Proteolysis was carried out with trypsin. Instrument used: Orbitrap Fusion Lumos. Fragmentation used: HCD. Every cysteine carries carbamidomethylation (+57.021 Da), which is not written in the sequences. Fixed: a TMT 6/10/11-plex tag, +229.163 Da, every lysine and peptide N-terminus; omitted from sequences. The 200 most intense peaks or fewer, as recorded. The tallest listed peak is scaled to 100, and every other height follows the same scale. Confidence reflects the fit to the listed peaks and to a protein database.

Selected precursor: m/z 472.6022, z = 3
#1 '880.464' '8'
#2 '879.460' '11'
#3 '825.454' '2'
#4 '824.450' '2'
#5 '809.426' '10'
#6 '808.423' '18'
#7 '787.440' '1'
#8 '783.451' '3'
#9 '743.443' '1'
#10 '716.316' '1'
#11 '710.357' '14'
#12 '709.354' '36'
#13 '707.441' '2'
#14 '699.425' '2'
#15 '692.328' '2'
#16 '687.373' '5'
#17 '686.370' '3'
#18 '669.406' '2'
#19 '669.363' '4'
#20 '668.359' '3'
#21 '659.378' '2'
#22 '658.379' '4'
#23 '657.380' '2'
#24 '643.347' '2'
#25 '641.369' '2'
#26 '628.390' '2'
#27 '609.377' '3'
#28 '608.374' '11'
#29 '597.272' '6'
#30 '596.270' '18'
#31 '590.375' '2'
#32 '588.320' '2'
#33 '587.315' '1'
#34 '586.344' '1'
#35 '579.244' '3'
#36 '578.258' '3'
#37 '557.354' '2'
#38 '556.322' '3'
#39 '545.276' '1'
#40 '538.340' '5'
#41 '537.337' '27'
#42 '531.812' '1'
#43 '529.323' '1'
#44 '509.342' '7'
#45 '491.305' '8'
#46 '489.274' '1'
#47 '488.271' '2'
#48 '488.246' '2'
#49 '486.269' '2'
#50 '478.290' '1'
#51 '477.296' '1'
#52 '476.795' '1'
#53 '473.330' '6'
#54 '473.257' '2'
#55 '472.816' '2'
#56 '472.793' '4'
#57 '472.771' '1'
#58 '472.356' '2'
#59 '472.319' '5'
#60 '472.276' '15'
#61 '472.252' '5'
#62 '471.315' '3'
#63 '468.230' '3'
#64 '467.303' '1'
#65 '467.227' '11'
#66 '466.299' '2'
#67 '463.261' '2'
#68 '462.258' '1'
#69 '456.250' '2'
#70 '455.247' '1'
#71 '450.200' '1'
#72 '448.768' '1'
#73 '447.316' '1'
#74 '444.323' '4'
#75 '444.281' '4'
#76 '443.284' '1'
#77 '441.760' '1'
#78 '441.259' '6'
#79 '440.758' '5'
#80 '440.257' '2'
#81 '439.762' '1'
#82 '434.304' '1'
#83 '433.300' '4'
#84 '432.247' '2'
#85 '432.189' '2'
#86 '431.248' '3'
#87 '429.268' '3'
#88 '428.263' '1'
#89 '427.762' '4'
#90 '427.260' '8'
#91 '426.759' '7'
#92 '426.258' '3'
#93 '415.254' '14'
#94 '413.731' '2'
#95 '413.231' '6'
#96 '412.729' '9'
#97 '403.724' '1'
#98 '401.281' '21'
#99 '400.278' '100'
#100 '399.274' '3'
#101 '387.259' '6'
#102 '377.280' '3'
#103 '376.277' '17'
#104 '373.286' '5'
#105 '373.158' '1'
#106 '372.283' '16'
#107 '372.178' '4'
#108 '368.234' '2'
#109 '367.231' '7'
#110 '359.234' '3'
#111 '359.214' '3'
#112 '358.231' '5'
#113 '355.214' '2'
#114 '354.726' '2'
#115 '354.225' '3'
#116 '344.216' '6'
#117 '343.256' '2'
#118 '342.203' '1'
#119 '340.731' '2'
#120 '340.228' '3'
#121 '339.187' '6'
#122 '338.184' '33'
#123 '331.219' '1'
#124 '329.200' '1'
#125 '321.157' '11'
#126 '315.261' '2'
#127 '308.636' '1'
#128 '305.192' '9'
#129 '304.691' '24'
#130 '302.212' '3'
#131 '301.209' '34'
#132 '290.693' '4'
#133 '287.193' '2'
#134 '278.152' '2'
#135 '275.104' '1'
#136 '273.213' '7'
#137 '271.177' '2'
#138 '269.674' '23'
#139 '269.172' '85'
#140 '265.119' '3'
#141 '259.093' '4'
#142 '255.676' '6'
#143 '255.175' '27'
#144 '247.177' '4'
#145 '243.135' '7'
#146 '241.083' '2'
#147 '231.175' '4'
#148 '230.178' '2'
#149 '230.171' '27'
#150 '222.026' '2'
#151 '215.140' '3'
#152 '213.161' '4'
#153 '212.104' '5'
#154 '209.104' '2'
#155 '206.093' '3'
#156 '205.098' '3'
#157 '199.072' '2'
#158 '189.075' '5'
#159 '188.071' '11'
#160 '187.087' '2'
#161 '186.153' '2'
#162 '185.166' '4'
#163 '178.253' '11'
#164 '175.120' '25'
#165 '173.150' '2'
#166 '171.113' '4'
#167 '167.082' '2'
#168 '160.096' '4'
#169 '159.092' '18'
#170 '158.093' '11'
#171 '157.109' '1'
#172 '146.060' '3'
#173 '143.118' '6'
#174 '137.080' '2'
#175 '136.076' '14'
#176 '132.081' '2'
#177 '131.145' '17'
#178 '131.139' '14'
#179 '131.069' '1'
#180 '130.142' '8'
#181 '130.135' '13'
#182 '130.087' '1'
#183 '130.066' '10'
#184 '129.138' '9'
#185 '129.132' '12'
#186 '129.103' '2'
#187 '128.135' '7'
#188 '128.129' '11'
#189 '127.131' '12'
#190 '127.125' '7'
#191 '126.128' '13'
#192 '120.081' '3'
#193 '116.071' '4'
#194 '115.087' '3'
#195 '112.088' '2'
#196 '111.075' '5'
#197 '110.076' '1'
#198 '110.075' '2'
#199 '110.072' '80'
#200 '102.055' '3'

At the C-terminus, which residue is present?
Arginine, R.

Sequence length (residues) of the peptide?
Residues: 10.

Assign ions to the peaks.
175.120 y1 +R; 338.184 y2 +Y; 467.227 y3 +E; 596.270 y4 +E; 709.354 y5 +I; 808.423 y6 +V; 879.460 y7 +A; 301.209 b1 +A; 400.278 b2 +V; 537.337 b3 +H; 269.172 b3(2+); 608.374 b4 +A; 304.691 b4(2+); 707.441 b5 +V; 354.225 b5(2+); 157.109 y1-H2O; 158.093 y1-NH3; 321.157 y2-NH3; 450.200 y3-NH3; 578.258 y4-H2O; 579.244 y4-NH3; 692.328 y5-NH3; 273.213 a1; 372.283 a2; 509.342 a3; 143.118 internal AV-CO; 171.113 internal AV; 185.166 internal VI-CO; 209.104 internal HA; 213.161 internal VI; 215.140 internal IE-CO; 241.083 internal EE-H2O; 243.135 internal IE; 259.093 internal EE; 342.203 internal VIE; 372.178 internal IEE; 102.055 immonium E; 110.072 immonium H; 112.088 immonium R-NH3; 136.076 immonium Y; 230.171 cleaved tag; 126.128 reporter; 127.125 reporter; 127.131 reporter; 128.129 reporter; 128.135 reporter; 129.132 reporter; 129.138 reporter; 130.135 reporter; 130.142 reporter; 131.139 reporter; 131.145 reporter; 111.075 immonium H+i; 137.080 immonium Y+i; 231.175 cleaved tag+i; 269.674 b3(2+)+i; 302.212 b1+i; 305.192 b4(2+)+i; 339.187 y2+i; 354.726 b5(2+)+i; 373.286 a2+i; 401.281 b2+i; 468.230 y3+i; 538.340 b3+i; 597.272 y4+i; 609.377 b4+i; 710.357 y5+i; 809.426 y6+i; 880.464 y7+i

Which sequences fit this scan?
AVHAVIEEYR (0.99)